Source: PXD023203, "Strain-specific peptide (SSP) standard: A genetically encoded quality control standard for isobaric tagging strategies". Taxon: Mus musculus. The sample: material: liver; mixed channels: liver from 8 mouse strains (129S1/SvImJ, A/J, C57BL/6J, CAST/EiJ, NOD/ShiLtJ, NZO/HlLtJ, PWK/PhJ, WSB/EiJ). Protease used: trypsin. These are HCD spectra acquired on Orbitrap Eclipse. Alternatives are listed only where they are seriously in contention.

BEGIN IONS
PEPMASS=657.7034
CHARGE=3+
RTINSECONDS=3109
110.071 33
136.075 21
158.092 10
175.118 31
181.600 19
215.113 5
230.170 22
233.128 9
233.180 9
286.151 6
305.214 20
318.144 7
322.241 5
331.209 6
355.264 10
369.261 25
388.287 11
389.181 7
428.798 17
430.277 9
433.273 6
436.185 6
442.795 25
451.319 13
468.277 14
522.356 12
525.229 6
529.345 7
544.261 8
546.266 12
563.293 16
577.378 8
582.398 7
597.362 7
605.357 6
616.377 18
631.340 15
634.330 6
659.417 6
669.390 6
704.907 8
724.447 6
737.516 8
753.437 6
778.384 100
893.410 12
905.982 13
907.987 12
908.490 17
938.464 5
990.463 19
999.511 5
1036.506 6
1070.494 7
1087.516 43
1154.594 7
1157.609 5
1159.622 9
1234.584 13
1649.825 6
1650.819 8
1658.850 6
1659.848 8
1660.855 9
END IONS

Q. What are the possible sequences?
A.
- (tmtpro)-K(tmtpro)FPPDGSAPYGAR, secure, 99%

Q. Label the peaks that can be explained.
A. 778.384 -> y8, 1087.516 -> y11, 175.118 -> y1, 369.261 -> b1^2+, 442.795 -> b2^2+, 136.075 -> Imm-Y, 305.214 -> tag ion, 990.463 -> y10, 563.293 -> y5, 1234.584 -> y12, 546.266 -> y5-17, 893.410 -> y9, 158.092 -> y1-17, 544.261 -> y11^2+, 704.907 -> b8^2+, 737.516 -> b1, 318.144 -> int(PYG), 389.181 -> int(APYG), 597.362 -> b5^2+, 1070.494 -> y11-17, 525.229 -> int(PPDGSA), 634.330 -> y6, 669.390 -> b7^2+, 753.437 -> b9^2+, 286.151 -> y3-17

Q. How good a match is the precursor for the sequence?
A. m/z calculated: 657.7030. Resulting error: +0.6 ppm.

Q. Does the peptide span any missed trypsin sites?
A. The sequence shows 1: after K1.

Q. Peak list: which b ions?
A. b1, b2, b5, b7, b8 and b9.